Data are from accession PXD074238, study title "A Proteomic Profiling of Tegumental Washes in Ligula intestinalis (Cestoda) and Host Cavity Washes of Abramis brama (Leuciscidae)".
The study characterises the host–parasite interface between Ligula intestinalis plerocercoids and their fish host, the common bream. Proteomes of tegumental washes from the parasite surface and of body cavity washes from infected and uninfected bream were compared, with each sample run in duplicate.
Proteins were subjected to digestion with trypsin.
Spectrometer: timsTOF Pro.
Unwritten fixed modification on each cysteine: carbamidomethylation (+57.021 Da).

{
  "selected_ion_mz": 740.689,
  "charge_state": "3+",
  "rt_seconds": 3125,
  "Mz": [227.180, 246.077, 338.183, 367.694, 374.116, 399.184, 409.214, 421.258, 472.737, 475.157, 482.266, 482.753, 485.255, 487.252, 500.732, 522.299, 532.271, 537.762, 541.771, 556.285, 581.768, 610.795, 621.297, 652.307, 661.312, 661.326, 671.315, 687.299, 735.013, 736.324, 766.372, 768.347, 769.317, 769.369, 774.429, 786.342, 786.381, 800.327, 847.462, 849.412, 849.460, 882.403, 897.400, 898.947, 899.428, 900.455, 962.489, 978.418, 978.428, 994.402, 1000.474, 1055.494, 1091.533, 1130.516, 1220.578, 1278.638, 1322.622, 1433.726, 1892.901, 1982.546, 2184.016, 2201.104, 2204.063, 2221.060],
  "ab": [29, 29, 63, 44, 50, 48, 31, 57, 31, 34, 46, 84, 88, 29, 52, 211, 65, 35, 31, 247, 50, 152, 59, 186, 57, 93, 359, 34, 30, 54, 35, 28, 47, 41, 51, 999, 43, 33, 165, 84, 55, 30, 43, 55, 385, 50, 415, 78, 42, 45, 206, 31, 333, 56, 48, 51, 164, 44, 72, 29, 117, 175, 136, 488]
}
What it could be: not identified